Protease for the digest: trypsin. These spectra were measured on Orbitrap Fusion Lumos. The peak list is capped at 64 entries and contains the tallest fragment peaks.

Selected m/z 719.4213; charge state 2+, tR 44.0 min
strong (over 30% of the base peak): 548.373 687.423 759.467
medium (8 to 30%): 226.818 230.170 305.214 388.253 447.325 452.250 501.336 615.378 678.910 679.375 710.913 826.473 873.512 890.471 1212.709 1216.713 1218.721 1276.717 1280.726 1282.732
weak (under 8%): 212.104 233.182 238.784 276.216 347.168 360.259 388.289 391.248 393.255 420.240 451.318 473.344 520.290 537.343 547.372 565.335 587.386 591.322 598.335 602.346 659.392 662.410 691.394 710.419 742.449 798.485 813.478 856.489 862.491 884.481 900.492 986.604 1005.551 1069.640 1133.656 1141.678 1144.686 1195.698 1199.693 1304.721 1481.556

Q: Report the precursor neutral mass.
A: By the relation M = (m/z − 1.00728) × 2, M is 1436.828 Da.

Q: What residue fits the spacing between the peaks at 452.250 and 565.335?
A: A difference of 113.085 is observed; it matches leucine or isoleucine (L/I), residue mass 113.084.

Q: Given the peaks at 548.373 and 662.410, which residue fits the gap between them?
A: They sit 114.037 apart, and that matches asparagine (N) (residue mass 114.043).

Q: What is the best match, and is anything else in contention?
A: [TMTpro]-M[Oxidation]INPNPK[TMTpro] (0.99)

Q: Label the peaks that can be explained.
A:
m/z 305.214: cleaved tag
m/z 451.318: y1
m/z 452.250: b1
m/z 501.336: b2-CH4SO
m/z 537.343: a2
m/z 548.373: y2
m/z 565.335: b2
m/z 615.378: b3-CH4SO
m/z 662.410: y3
m/z 679.375: b3
m/z 687.423: prec-CH4SO++
m/z 710.419: prec-H2O++
m/z 710.913: prec-NH3++
m/z 742.449: y4-NH3
m/z 759.467: y4
m/z 826.473: b5-CH4SO
m/z 856.489: y5-NH3
m/z 873.512: y5
m/z 890.471: b5
m/z 986.604: y6

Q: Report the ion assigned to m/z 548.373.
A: The signal at m/z 548.373 corresponds to y2, namely the last 2 residues (PK), charge 1+.

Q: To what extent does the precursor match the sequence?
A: The calculated m/z comes out at 719.4226, for an error of -1.8 ppm.

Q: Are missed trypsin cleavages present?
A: Missed cleavages: none.